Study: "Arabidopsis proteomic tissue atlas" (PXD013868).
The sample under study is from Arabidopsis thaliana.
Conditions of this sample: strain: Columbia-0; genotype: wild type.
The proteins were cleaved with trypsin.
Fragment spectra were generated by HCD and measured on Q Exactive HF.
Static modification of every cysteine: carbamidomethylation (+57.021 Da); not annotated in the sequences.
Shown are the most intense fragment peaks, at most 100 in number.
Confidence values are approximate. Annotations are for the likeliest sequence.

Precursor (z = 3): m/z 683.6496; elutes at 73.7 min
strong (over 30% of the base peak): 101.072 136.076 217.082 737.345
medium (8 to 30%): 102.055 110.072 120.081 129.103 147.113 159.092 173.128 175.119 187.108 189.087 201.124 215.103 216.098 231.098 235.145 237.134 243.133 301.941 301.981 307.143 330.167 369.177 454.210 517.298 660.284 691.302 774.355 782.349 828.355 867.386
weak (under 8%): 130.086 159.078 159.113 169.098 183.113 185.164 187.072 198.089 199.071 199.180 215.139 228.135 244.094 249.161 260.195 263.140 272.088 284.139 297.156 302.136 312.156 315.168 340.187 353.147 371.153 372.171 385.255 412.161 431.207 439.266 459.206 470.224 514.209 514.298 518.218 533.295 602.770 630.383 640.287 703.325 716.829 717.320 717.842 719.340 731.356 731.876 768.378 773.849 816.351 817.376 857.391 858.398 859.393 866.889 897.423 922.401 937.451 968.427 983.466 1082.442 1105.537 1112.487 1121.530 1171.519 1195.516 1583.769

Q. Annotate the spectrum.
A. 147.113 -> y1, 307.143 -> y2, 454.210 -> y3, 640.287 -> y4, 737.345 -> y5, 369.177 -> y5²⁺, 937.451 -> y7, 968.427 -> y16²⁺, 201.124 -> b2, 330.167 -> b3, 1112.487 -> b10, 129.103 -> y1-H2O, 130.086 -> y1-NH3, 183.113 -> b2-H2O, 312.156 -> b3-H2O, 1195.516 -> b11-H2O, 173.128 -> a2, 297.156 -> internal NTV-H2O, 315.168 -> internal NTV, 431.207 -> internal PWF, 102.055 -> imm E, 110.072 -> imm H, 120.081 -> imm F, 159.092 -> imm W

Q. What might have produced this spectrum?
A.
- LSESEVHDTNTVPWFCK (near certain)